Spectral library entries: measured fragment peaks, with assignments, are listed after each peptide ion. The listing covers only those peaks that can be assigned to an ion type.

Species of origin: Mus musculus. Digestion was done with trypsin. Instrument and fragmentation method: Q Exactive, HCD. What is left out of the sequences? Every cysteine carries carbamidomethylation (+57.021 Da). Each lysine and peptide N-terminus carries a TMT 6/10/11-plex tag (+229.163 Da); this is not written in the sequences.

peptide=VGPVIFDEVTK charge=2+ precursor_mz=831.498
1) 1333.757; 5% (y10)
2) 1086.607; 4% (b8)
3) 1080.613; 2% (y7)
4) 967.533; 9% (y6)
5) 957.564; 8% (b7)
6) 842.537; 2% (b6)
7) 820.460; 4% (y5)
8) 705.436; 12% (y4)
9) 695.466; 6% (b5)
10) 687.424; 3% (y4-H2O)
11) 667.473; 6% (a5)
12) 582.382; 12% (b4)
13) 576.392; 9% (y3)
14) 554.387; 10% (a4)
15) 483.311; 2% (b3)
16) 477.324; 21% (y2)
17) 386.260; 11% (b2)
18) 376.276; 26% (y1)
19) 329.239; 20% (b1)
20) 301.244; 21% (a1)
21) 254.150; 3% (int(GPV))
22) 230.171; 100% (cleaved tag)
23) 120.081; 14% (F immonium)
Est. probability: 99%

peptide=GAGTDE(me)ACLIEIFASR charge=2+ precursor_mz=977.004
1) 1323.683; 9% (y11 M+1)
2) 1322.676; 7% (y11)
3) 1006.455; 8% (b8 M+1)
4) 1005.448; 8% (b8)
5) 845.420; 20% (b7)
6) 774.385; 10% (b6)
7) 631.324; 69% (b5)
8) 593.343; 20% (y5)
9) 480.259; 19% (y4)
10) 358.229; 12% (b2)
11) 330.234; 22% (a2)
12) 287.192; 36% (b1)
13) 245.124; 9% (y2-NH3)
14) 230.171; 100% (cleaved tag)
15) 175.119; 34% (y1)
16) 158.092; 9% (y1-NH3)
17) 120.081; 41% (F immonium)
Est. probability: 90%

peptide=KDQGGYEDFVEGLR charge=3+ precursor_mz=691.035
1) 1369.641; 7% (y12)
2) 1352.606; 8% (y12-NH3)
3) 1241.583; 5% (y11)
4) 964.475; 4% (y8)
5) 863.938; 6% (b11^2)
6) 835.431; 10% (y7)
7) 799.420; 6% (b10^2)
8) 749.883; 21% (b9^2)
9) 720.404; 44% (y6)
10) 702.457; 7% (b2)
11) 685.360; 4% (prec-NH3^3)
12) 676.349; 91% (b8^2)
13) 667.840; 5% (b8-NH3^2)
14) 667.342; 4% (b8-H2O^2)
15) 618.836; 12% (b7^2)
16) 573.336; 5% (y5)
17) 554.314; 8% (b6^2)
18) 474.266; 6% (y4)
19) 472.782; 16% (b5^2)
20) 444.272; 6% (b4^2)
21) 415.761; 12% (b3^2)
22) 351.731; 100% (b2^2)
23) 345.225; 41% (y3)
24) 328.198; 7% (y3-NH3)
25) 294.218; 8% (b1^2)
26) 286.140; 5% (int(VEG))
27) 271.177; 4% (y2-NH3)
28) 230.170; 34% (cleaved tag)
29) 175.119; 42% (y1)
30) 158.093; 17% (y1-NH3)
31) 136.076; 10% (Y immonium)
32) 120.081; 14% (F immonium)
33) 112.087; 5% (R-NH3 immonium)
34) 102.056; 4% (E immonium)
Est. probability: 99%

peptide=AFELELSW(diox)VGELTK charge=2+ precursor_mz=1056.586
1) 1336.702; 2% (b9)
2) 1293.728; 5% (y9)
3) 1237.626; 4% (b8)
4) 1180.639; 7% (y8)
5) 1076.586; 6% (y7-NH3)
6) 1019.560; 6% (b7)
7) 932.531; 13% (b6)
8) 875.540; 5% (y6)
9) 819.445; 30% (b5)
10) 791.450; 7% (a5)
11) 776.471; 15% (y5)
12) 719.448; 2% (y4)
13) 690.403; 20% (b4)
14) 662.406; 4% (a4)
15) 590.408; 15% (y3)
16) 577.319; 47% (b3)
17) 549.325; 12% (a3)
18) 477.324; 20% (y2)
19) 448.276; 17% (b2)
20) 420.281; 9% (a2)
21) 376.276; 35% (y1)
22) 306.109; 3% (int(SW(diox)))
23) 301.208; 34% (b1)
24) 273.213; 18% (a1)
25) 243.134; 3% (int(EL))
26) 230.171; 100% (cleaved tag)
27) 215.139; 3% (int(LT))
28) 197.129; 3% (int(LT-H2O))
29) 120.081; 10% (F immonium)
30) 102.056; 3% (E immonium)
Est. probability: 90%